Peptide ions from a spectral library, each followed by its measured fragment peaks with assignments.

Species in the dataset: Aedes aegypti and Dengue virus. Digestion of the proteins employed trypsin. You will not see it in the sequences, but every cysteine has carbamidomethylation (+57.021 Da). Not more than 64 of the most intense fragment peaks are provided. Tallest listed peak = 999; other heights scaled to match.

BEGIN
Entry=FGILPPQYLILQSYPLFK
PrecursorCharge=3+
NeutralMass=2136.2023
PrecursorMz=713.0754
m/z	Int.	Annotation
180.397	189
205.096	200	b2+
211.143	360	int. LP
219.205	188
272.171	229
294.179	370	y2+
318.179	275	b3+
504.315	999	y4+
599.316	272	int. PPQYL
753.426	289	b7+
754.411	361	y6+
853.984	221	y14++
882.461	370	y7+
916.492	653	b8+
995.546	286	y8+
1980.266	245
END
How sure: 99%

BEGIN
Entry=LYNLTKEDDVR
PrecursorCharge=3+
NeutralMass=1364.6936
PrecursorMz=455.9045
m/z	Int.	Annotation
102.055	35	immonium E
110.071	320
120.080	60
129.102	552
130.086	108
136.075	934	immonium Y
141.102	47
147.112	104
155.117	47
166.060	39
170.036	52
172.033	32
175.118	149	y1+
183.112	75
183.149	31
187.143	34	int. LT-CO
200.138	278	int. NL-CO
207.112	46
211.106	34
212.138	32	int. TK-H2O
215.138	41	int. LT
220.107	28
223.154	32
226.153	26
228.132	82	int. NL
230.150	68	int. TK
233.091	53
237.134	59
241.074	33
244.164	120
249.159	380	a2+
251.149	70
257.160	18	y2-NH3+
261.086	41
274.186	999	y2+
277.153	59	b2+
278.112	206	int. YN
329.180	38	int. NLT
381.191	48	y6++
389.211	70	y3+
390.714	85
391.198	41	b3+
431.714	54	y7++
440.213	38
454.189	40
488.196	59	int. KEDD
493.241	26
504.239	83	y4+
536.766	36	y9-NH3++
539.277	32
545.283	52	y9++
589.243	43
615.270	36	y5-H2O+
626.807	56	y10++
633.280	309	y5+
683.365	39
702.323	30
761.374	227	y6+
780.420	32
798.442	121
816.365	42
862.423	340	y7+
975.510	76	y8+
979.433	34
END
How sure: 99%

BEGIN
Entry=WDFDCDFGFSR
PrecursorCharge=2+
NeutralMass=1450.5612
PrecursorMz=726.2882
m/z	Int.	Annotation
101.071	54
102.055	85
110.071	161
120.081	801	immonium F
129.102	360
130.065	466
130.086	64
132.080	169
133.043	105	immonium C(cam)
136.075	477
143.117	125
147.112	97
158.092	96	y1-NH3+
159.091	999	immonium W
170.060	297
171.112	53
173.128	126
175.118	492	y1+
187.107	53
199.180	66
201.123	115
202.085	170
207.111	91	int. FS-CO
214.097	119
217.097	377	int. FS-H2O
227.102	59
232.110	64
235.106	217	int. FS
245.125	59	y2-NH3+
257.090	85
258.144	72
262.150	198	y2+
263.101	82	int. DF
274.118	74	a2+
285.086	560
288.133	449
302.112	304	b2+
304.160	65
306.144	143
402.244	202
404.159	80
409.219	61	y3+
466.238	287	y4+
515.329	244
547.177	107
613.307	698	y5+
628.413	96
715.432	409
728.335	287	y6+
828.525	62
831.391	60
888.362	579	y7+
901.489	126
958.509	165
959.508	249
1003.390	449	y8+
1045.540	420
1046.542	600
1144.612	92
1145.604	113
1150.457	505	y9+
1215.630	57
1216.633	64
1265.486	394	y10+
END
How sure: 99%

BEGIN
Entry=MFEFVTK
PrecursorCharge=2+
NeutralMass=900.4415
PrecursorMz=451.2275
m/z	Int.	Annotation
70.029	28
70.066	152
72.081	170	immonium V
74.061	78	immonium T
84.045	41	immonium E-H2O
84.081	135	immonium K-NH3
86.097	216
98.060	24
102.055	40	immonium E
104.053	999	immonium M
110.071	52
120.081	333	immonium F
129.102	174	y1-H2O+
130.065	29
130.086	85	y1-NH3+
132.081	64
136.075	92
147.113	133	y1+
157.097	55
159.091	32
173.128	24	int. VT-CO
175.119	100
185.092	45
199.107	31
201.123	42	int. VT
206.099	215
207.115	20
212.139	21
219.149	45	int. FV-CO
230.149	95	y2-H2O+
238.081	24
247.144	37	int. FV
248.160	393	y2+
249.123	106	int. FE-CO
251.121	552	a2+
256.092	45
270.144	30
277.118	335	int. FE
279.116	70	b2+
314.133	56
330.182	27	int. FVT-H2O
344.170	27
347.228	136	y3+
348.191	40	int. FVT
358.176	23	int. EFV-H2O
361.197	30
376.186	43	int. EFV
407.233	34
408.158	28	b3+
424.186	205	int. FEF
427.220	41
459.221	30
474.281	74
477.236	21	int. EFVT
494.296	144	y4+
495.256	23
513.352	31
523.255	23	int. FEFV
587.367	86
605.326	72	y5-H2O+
623.338	207	y5+
716.407	29
770.406	203	y6+
773.431	25
END
How sure: 99%

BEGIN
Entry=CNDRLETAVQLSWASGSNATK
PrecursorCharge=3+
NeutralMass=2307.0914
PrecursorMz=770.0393
m/z	Int.	Annotation
159.091	547	immonium W
171.112	47	int. AV
173.092	52	int. TA
187.086	54
201.123	65	int. LS
204.133	55
214.154	64	int. QL-CO
228.134	202	int. VQ
242.150	86	int. QL
246.124	75	int. SW-CO
248.160	145	y2+
274.118	99	int. SW
299.171	48	int. AVQ
311.171	117	int. QLS-H2O
319.197	88	y3+
329.181	59	int. QLS
394.671	54	b6++
417.171	76
433.240	118	y4+
436.190	198	b7-H2O++
445.195	208	b7++
466.716	93
471.708	255	b8-H2O++
480.713	343	b8++
516.252	86
520.273	89	y5+
530.249	161	b9++
546.207	45	b4+
577.294	364	y6+
594.278	133	b10++
629.288	47
646.305	71
650.818	63	b11++
659.291	46	b5+
664.324	915	y7+
717.353	103	y8-H2O+
735.362	999	y8+
778.372	61	b13-H2O++
788.332	230	b6+
871.367	84	b7-H2O+
889.384	188	b7+
904.425	62
916.392	79
921.440	608	y9+
932.425	142	a8+
942.401	53	b8-H2O+
949.493	46
960.419	931	b8+
990.463	84	y10-H2O+
1008.473	735	y10+
1031.491	244	a9+
1037.480	62
1059.487	859	b9+
1103.542	58	y11-H2O+
1121.557	278	y11+
1152.511	62
1159.550	72	a10+
1187.546	468	b10+
1232.584	69	y12-NH3+
1249.617	79	y12+
1272.629	82	a11+
1300.628	137	b11+
1369.654	237	b12-H2O+
1387.665	148	b12+
END
How sure: 99%